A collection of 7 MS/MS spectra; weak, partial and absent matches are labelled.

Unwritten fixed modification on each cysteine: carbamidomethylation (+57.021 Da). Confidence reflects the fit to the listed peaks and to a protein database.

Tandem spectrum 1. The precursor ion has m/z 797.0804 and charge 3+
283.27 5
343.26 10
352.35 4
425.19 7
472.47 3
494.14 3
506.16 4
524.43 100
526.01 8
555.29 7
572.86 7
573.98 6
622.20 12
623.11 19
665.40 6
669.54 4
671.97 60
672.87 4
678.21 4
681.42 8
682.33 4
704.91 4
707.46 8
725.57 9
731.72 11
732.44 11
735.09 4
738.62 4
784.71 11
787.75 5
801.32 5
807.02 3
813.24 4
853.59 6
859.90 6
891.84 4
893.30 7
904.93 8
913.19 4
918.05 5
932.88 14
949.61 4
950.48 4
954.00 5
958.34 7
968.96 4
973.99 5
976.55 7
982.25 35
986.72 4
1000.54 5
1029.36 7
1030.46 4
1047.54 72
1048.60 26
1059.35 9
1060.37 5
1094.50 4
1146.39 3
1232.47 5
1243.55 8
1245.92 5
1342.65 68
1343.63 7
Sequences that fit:
1) APSGIVAT[Phospho]GAAAPVVPGQPLPDAPR (prob. 0.75)
2) APS[Phospho]GIVATGAAAPVVPGQPLPDAPR (prob. 0.20)
The doubt is over which residue is modified.
Peak assignments (best match):
283.27 5 ?
343.26 10 y3
352.35 4 ?
425.19 7 ?
472.47 3 ?
494.14 3 ?
506.16 4 ?
524.43 100 b12^2 or y10^2
526.01 8 ?
555.29 7 y5
572.86 7 b13^2
573.98 6 ?
622.20 12 b14^2
623.11 19 b15-98^2 or y12^2
665.40 6 ?
669.54 4 ?
671.97 60 y13^2 or b15^2
672.87 4 ?
678.21 4 ?
681.42 8 ?
682.33 4 ?
704.91 4 ?
707.46 8 y14^2
725.57 9 ?
731.72 11 ?
732.44 11 ?
735.09 4 ?
738.62 4 ?
784.71 11 ?
787.75 5 ?
801.32 5 ?
807.02 3 y17^2
813.24 4 ?
853.59 6 ?
859.90 6 ?
891.84 4 ?
893.30 7 ?
904.93 8 ?
913.19 4 ?
918.05 5 ?
932.88 14 y19^2
949.61 4 b12-98
950.48 4 ?
954.00 5 ?
958.34 7 ?
968.96 4 ?
973.99 5 ?
976.55 7 b11
982.25 35 y20^2
986.72 4 ?
1000.54 5 ?
1029.36 7 ?
1030.46 4 ?
1047.54 72 y10
1048.60 26 y10 iso1
1059.35 9 b24-98^2 or b23^2
1060.37 5 ?
1094.50 4 ?
1146.39 3 ?
1232.47 5 ?
1243.55 8 b14
1245.92 5 ?
1342.65 68 y13 or b15
1343.63 7 ?

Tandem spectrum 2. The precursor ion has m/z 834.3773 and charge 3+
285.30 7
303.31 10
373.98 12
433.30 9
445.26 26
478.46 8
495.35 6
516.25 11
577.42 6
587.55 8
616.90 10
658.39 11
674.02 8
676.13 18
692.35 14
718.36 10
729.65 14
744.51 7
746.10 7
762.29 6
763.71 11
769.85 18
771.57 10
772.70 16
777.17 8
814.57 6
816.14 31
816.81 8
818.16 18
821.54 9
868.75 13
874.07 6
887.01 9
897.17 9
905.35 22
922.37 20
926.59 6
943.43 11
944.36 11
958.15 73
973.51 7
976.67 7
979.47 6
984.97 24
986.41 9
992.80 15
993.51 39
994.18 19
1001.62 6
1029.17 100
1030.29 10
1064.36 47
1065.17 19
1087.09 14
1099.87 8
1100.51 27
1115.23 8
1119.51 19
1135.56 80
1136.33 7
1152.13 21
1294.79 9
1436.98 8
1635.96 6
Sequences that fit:
1) S[Phospho]SGS[Phospho]GGVPAAVAASASAAAAAAAAAAAAGR (prob. 0.40)
2) S[Phospho]S[Phospho]GSGGVPAAVAASASAAAAAAAAAAAAGR (prob. 0.35)
3) SS[Phospho]GS[Phospho]GGVPAAVAASASAAAAAAAAAAAAGR (prob. 0.15)
The doubt is over which residue is modified.
Peak assignments (best match):
285.30 7 y3-18
303.31 10 y3
373.98 12 ?
433.30 9 ?
445.26 26 y5
478.46 8 ?
495.35 6 b6-98
516.25 11 y6
577.42 6 y15-18^2
587.55 8 y7
616.90 10 b15-98^2
658.39 11 y8
674.02 8 ?
676.13 18 ?
692.35 14 b7
718.36 10 ?
729.65 14 y9
744.51 7 ?
746.10 7 ?
762.29 6 b9-98
763.71 11 ?
769.85 18 ?
771.57 10 b18-18^2
772.70 16 ?
777.17 8 y20-18^2
814.57 6 ?
816.14 31 b19^2
816.81 8 ?
818.16 18 ?
821.54 9 y21^2
868.75 13 ?
874.07 6 ?
887.01 9 b21^2
897.17 9 ?
905.35 22 ?
922.37 20 b22^2
926.59 6 ?
943.43 11 ?
944.36 11 b24-98^2
958.15 73 b23^2
973.51 7 ?
976.67 7 ?
979.47 6 ?
984.97 24 ?
986.41 9 ?
992.80 15 ?
993.51 39 b24^2
994.18 19 ?
1001.62 6 ?
1029.17 100 b25^2
1030.29 10 ?
1064.36 47 b26^2
1065.17 19 ?
1087.09 14 ?
1099.87 8 b27^2
1100.51 27 ?
1115.23 8 ?
1119.51 19 ?
1135.56 80 b28^2
1136.33 7 ?
1152.13 21 ?
1294.79 9 ?
1436.98 8 ?
1635.96 6 ?

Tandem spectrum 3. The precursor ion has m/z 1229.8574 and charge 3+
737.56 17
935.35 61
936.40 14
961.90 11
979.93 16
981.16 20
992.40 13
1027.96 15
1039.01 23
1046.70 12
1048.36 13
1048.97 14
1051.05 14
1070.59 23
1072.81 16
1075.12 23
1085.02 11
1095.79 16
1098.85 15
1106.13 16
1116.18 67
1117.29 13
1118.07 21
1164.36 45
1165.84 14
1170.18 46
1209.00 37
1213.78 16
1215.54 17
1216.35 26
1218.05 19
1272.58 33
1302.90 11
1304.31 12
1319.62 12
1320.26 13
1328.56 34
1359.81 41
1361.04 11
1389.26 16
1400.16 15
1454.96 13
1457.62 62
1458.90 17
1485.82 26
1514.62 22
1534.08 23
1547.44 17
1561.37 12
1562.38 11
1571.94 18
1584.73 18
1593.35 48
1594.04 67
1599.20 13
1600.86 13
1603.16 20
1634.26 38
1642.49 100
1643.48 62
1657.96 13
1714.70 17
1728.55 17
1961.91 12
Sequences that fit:
1) M[Oxidation]GTVPGGVHLEM[Oxidation]TGDNVTECIGGGAS[Phospho]ISEDDLNSR (prob. 0.85)
Intensity explained: 33%
Bonds covered: 9 of 34
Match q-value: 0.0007
Stretches of unproven order: M1-V4, G6-D15, N16-V17, T18-E19, C20-I21, G22-A25, S28-R35
Peak assignments:
737.56 17 ?
935.35 61 y8
936.40 14 y8 iso1
961.90 11 ?
979.93 16 b19^2
981.16 20 y18^2
992.40 13 ?
1027.96 15 ?
1039.01 23 ?
1046.70 12 ?
1048.36 13 y9
1048.97 14 ?
1051.05 14 ?
1070.59 23 ?
1072.81 16 ?
1075.12 23 ?
1085.02 11 ?
1095.79 16 ?
1098.85 15 ?
1106.13 16 ?
1116.18 67 b21^2
1117.29 13 ?
1118.07 21 ?
1164.36 45 ?
1165.84 14 ?
1170.18 46 ?
1209.00 37 ?
1213.78 16 ?
1215.54 17 y10
1216.35 26 ?
1218.05 19 ?
1272.58 33 ?
1302.90 11 ?
1304.31 12 ?
1319.62 12 ?
1320.26 13 ?
1328.56 34 b27-98^2
1359.81 41 ?
1361.04 11 ?
1389.26 16 ?
1400.16 15 ?
1454.96 13 ?
1457.62 62 y14
1458.90 17 ?
1485.82 26 ?
1514.62 22 b15
1534.08 23 ?
1547.44 17 ?
1561.37 12 ?
1562.38 11 ?
1571.94 18 ?
1584.73 18 ?
1593.35 48 ?
1594.04 67 y30^2
1599.20 13 ?
1600.86 13 ?
1603.16 20 ?
1634.26 38 ?
1642.49 100 y31^2
1643.48 62 ?
1657.96 13 ?
1714.70 17 ?
1728.55 17 ?
1961.91 12 y19-98

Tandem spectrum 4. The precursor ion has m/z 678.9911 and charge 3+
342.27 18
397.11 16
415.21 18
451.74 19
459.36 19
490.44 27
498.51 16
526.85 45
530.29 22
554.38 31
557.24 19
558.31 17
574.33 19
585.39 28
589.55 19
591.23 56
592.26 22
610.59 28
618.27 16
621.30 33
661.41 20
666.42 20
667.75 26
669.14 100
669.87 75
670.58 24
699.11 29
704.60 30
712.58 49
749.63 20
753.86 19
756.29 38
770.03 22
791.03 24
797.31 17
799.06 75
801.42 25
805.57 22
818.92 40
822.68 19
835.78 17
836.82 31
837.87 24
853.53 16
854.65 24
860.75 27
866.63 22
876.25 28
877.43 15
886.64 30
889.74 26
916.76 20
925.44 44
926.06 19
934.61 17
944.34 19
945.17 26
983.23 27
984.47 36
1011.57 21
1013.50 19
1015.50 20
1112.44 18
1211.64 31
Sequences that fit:
1) NAAAAAAAAAVQAVQAGGDS[Phospho]AAK (prob. 0.99)
Intensity explained: 26%
Bonds covered: 9 of 22
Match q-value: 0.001
Stretches of unproven order: N1-A2, A9-V11, Q12-A13, V14-Q15, A16-G17, G18-A22
Peak assignments:
342.27 18 ?
397.11 16 ?
415.21 18 ?
451.74 19 ?
459.36 19 ?
490.44 27 ?
498.51 16 ?
526.85 45 b13^2
530.29 22 y6-98
554.38 31 ?
557.24 19 ?
558.31 17 ?
574.33 19 ?
585.39 28 ?
589.55 19 ?
591.23 56 ?
592.26 22 ?
610.59 28 ?
618.27 16 ?
621.30 33 ?
661.41 20 ?
666.42 20 ?
667.75 26 ?
669.14 100 ?
669.87 75 ?
670.58 24 ?
699.11 29 y16-98^2
704.60 30 b17^2
712.58 49 y15^2
749.63 20 ?
753.86 19 ?
756.29 38 y8
770.03 22 y18-98^2
791.03 24 ?
797.31 17 ?
799.06 75 ?
801.42 25 ?
805.57 22 y19-98^2
818.92 40 y18^2
822.68 19 ?
835.78 17 ?
836.82 31 ?
837.87 24 ?
853.53 16 b11
854.65 24 y19^2
860.75 27 b21-98^2
866.63 22 ?
876.25 28 ?
877.43 15 ?
886.64 30 ?
889.74 26 ?
916.76 20 ?
925.44 44 y21^2
926.06 19 ?
934.61 17 ?
944.34 19 ?
945.17 26 b22^2
983.23 27 y10
984.47 36 ?
1011.57 21 ?
1013.50 19 ?
1015.50 20 ?
1112.44 18 ?
1211.64 31 ?

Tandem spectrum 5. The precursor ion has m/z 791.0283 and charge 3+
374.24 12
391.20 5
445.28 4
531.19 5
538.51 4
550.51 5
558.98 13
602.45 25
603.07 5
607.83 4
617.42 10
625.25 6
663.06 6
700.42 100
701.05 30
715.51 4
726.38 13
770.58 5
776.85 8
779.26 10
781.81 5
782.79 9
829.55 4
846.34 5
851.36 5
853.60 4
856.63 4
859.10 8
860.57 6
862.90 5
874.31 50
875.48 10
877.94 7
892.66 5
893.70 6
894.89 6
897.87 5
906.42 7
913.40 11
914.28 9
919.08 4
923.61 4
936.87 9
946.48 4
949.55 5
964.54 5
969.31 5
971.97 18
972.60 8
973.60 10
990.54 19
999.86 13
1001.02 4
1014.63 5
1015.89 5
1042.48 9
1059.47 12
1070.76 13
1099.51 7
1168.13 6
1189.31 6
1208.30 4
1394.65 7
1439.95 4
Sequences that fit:
1) DLS[Phospho]PAGS[Phospho]LAPVSPLM[Oxidation]AAATAAAGR (prob. 0.90)
Intensity explained: 47%
Bonds covered: 9 of 23
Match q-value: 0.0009
Stretches of unproven order: D1-A9, P10-V11, P13-L14, M15-A17, G23-R24
Peak assignments:
374.24 12 y4
391.20 5 ?
445.28 4 y5
531.19 5 ?
538.51 4 ?
550.51 5 ?
558.98 13 y12^2
602.45 25 y13^2
603.07 5 ?
607.83 4 ?
617.42 10 y7
625.25 6 ?
663.06 6 ?
700.42 100 y15^2
701.05 30 ?
715.51 4 ?
726.38 13 ?
770.58 5 ?
776.85 8 ?
779.26 10 ?
781.81 5 ?
782.79 9 ?
829.55 4 ?
846.34 5 ?
851.36 5 ?
853.60 4 ?
856.63 4 ?
859.10 8 ?
860.57 6 ?
862.90 5 ?
874.31 50 b9-98
875.48 10 b9-98 iso1
877.94 7 b17^2
892.66 5 ?
893.70 6 ?
894.89 6 ?
897.87 5 ?
906.42 7 y10
913.40 11 b18^2
914.28 9 ?
919.08 4 ?
923.61 4 ?
936.87 9 ?
946.48 4 ?
949.55 5 ?
964.54 5 ?
969.31 5 ?
971.97 18 ?
972.60 8 ?
973.60 10 ?
990.54 19 b20-18^2
999.86 13 b20^2
1001.02 4 ?
1014.63 5 ?
1015.89 5 ?
1042.48 9 ?
1059.47 12 ?
1070.76 13 b22^2
1099.51 7 ?
1168.13 6 ?
1189.31 6 ?
1208.30 4 ?
1394.65 7 ?
1439.95 4 ?

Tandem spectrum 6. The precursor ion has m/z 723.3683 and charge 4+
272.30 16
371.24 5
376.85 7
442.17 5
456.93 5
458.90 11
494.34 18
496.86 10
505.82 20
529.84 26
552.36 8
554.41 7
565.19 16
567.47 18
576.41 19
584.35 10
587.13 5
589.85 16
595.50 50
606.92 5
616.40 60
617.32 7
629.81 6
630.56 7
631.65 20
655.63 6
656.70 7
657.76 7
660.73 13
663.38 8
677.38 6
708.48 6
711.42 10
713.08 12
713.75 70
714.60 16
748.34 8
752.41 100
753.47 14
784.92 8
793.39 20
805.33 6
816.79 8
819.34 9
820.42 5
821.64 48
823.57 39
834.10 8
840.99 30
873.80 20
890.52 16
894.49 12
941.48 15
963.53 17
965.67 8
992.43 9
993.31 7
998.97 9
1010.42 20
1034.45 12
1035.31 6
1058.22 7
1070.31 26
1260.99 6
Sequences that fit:
1) NST[Phospho]PSRDTAPAAPVPVAAAAAAAPAAAAVPR (prob. 0.50)
2) NS[Phospho]TPSRDTAPAAPVPVAAAAAAAPAAAAVPR (prob. 0.25)
3) NSTPS[Phospho]RDTAPAAPVPVAAAAAAAPAAAAVPR (prob. 0.20)
4) NSTPSRDT[Phospho]APAAPVPVAAAAAAAPAAAAVPR (prob. 0.05)
The doubt is over which residue is modified.
Peak assignments (best match):
272.30 16 y2
371.24 5 y3
376.85 7 y8^2
442.17 5 y4
456.93 5 b9-98^2
458.90 11 ?
494.34 18 ?
496.86 10 ?
505.82 20 ?
529.84 26 ?
552.36 8 ?
554.41 7 ?
565.19 16 ?
567.47 18 y6-17 or b5
576.41 19 b12-98^2
584.35 10 y6
587.13 5 ?
589.85 16 b11^2 or y14^2
595.50 50 ?
606.92 5 ?
616.40 60 ?
617.32 7 ?
629.81 6 ?
630.56 7 ?
631.65 20 ?
655.63 6 y7
656.70 7 ?
657.76 7 ?
660.73 13 ?
663.38 8 ?
677.38 6 ?
708.48 6 ?
711.42 10 ?
713.08 12 ?
713.75 70 ?
714.60 16 ?
748.34 8 ?
752.41 100 y8
753.47 14 y8 iso1
784.92 8 ?
793.39 20 ?
805.33 6 ?
816.79 8 ?
819.34 9 ?
820.42 5 ?
821.64 48 b16^2 or y19^2
823.57 39 y9
834.10 8 ?
840.99 30 ?
873.80 20 ?
890.52 16 ?
894.49 12 y10
941.48 15 y22^2
963.53 17 b20^2
965.67 8 y11
992.43 9 b9-18
993.31 7 b9-18 iso1
998.97 9 b21^2
1010.42 20 b9
1034.45 12 b22^2
1035.31 6 ?
1058.22 7 ?
1070.31 26 b23^2
1260.99 6 ?

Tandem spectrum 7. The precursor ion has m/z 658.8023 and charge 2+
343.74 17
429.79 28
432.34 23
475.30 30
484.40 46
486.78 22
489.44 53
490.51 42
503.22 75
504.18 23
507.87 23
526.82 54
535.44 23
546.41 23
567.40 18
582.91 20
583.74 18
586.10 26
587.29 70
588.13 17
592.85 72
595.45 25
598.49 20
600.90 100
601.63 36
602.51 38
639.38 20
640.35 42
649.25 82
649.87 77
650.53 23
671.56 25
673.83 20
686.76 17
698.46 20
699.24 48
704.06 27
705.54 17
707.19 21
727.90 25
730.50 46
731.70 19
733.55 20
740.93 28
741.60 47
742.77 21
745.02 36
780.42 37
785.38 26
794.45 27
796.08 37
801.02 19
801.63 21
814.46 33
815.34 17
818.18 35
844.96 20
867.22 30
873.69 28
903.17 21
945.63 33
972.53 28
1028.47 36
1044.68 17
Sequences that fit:
1) FGS[Phospho]GSAGAVAVASR (prob. 0.80)
2) FGSGS[Phospho]AGAVAVASR (prob. 0.15)
The doubt is over which residue is modified.
Peak assignments (best match):
343.74 17 ?
429.79 28 ?
432.34 23 y4
475.30 30 ?
484.40 46 ?
486.78 22 ?
489.44 53 b6-98
490.51 42 ?
503.22 75 ?
504.18 23 ?
507.87 23 ?
526.82 54 ?
535.44 23 ?
546.41 23 b7-98
567.40 18 ?
582.91 20 ?
583.74 18 ?
586.10 26 ?
587.29 70 b6
588.13 17 b6 iso1
592.85 72 ?
595.45 25 ?
598.49 20 ?
600.90 100 ?
601.63 36 ?
602.51 38 y6
639.38 20 ?
640.35 42 ?
649.25 82 ?
649.87 77 precursor-18^2
650.53 23 ?
671.56 25 ?
673.83 20 ?
686.76 17 ?
698.46 20 ?
699.24 48 ?
704.06 27 ?
705.54 17 ?
707.19 21 ?
727.90 25 ?
730.50 46 y8
731.70 19 ?
733.55 20 ?
740.93 28 ?
741.60 47 ?
742.77 21 ?
745.02 36 ?
780.42 37 ?
785.38 26 ?
794.45 27 ?
796.08 37 ?
801.02 19 ?
801.63 21 y9
814.46 33 b9
815.34 17 b9 iso1
818.18 35 ?
844.96 20 ?
867.22 30 ?
873.69 28 ?
903.17 21 ?
945.63 33 y11
972.53 28 ?
1028.47 36 ?
1044.68 17 b13-98

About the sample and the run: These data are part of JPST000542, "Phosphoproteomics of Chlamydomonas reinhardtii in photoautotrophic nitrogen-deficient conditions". Phosphopeptide-enriched digests of Chlamydomonas cells analysed by LC-MS/MS on an LTQ Orbitrap. Digestion was done with trypsin. Tandem mass spectra were obtained on LTQ Orbitrap. Low-resolution MS/MS; allow 0.5 m/z on fragment masses.